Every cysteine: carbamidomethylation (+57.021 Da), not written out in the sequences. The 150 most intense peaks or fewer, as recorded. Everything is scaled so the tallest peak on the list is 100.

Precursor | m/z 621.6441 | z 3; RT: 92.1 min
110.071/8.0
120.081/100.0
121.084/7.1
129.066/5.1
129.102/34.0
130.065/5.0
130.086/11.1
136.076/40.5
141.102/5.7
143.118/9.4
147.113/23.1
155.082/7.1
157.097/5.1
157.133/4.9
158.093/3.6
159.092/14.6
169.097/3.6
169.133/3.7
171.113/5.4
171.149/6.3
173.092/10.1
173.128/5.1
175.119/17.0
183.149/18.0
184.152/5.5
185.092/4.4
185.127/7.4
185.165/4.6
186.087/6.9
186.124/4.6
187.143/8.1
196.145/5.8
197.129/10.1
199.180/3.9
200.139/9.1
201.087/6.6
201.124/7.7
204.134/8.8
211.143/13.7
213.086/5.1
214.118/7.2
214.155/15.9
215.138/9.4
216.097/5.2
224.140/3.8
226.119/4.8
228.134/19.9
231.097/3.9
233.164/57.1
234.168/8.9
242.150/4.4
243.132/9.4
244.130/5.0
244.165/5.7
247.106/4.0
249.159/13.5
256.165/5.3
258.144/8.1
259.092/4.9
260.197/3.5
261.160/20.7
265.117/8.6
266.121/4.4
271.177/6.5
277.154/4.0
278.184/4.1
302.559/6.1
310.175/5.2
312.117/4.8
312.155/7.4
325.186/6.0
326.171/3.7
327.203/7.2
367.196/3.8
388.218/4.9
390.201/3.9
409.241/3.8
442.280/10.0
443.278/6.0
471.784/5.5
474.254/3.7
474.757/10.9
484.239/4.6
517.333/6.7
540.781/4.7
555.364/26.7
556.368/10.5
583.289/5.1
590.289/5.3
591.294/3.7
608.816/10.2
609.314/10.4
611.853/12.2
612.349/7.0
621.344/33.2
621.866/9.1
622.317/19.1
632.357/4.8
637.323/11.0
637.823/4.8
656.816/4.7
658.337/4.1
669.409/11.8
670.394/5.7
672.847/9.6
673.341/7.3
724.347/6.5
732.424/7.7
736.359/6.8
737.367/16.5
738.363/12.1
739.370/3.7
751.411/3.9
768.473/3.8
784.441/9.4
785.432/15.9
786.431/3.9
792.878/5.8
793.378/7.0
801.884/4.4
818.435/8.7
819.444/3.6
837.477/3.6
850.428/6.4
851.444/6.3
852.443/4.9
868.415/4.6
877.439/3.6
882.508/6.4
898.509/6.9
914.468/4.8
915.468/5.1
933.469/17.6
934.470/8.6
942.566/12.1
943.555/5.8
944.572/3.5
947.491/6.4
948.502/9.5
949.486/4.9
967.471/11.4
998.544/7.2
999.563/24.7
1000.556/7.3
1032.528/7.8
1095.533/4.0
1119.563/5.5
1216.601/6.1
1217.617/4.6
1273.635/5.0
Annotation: 147.113 [y1], 517.333 [y4], 632.357 [y5], 818.435 [y6], 933.469 [y7], 1032.528 [y8], 1119.563 [y9], 1216.601 [y10], 608.816 [y10++], 1273.635 [y11], 637.323 [y11++], 672.847 [y12++], 737.367 [y13++], 801.884 [y14++], 261.160 [b2], 390.201 [b3], 590.289 [b5], 129.102 [y1-H2O], 130.086 [y1-NH3], 258.144 [y2-H2O], 130.065 [y2-NH3++], 915.468 [y7-H2O], 792.878 [y14-H2O++], 793.378 [y14-NH3++], 233.164 [a2], 226.119 [int(AGP)], 120.081 [imm. F], 159.092 [imm. W], 121.084 [imm. F isotope], 234.168 [a2 isotope], 591.294 [b5 isotope], 609.314 [y10++ isotope], 637.823 [y11++ isotope], 819.444 [y6 isotope], 934.470 [y7 isotope]
Matches: {"FLEEAGPSVDWDKIEK": 0.99}
PTMs: none
Monoisotopic mass: 1861.9098 Da
Mass error: +0.4 ppm
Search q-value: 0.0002
Organism: Tenebrio molitor
Residues whose order the peaks leave open: F1-L2, K13-E15

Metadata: The material is from Tenebrio molitor. Experimental condition: material: ovary; time: 1 days post-eclosion. Digestion was done with trypsin. Mass spectrometer Q Exactive HF, fragmentation HCD.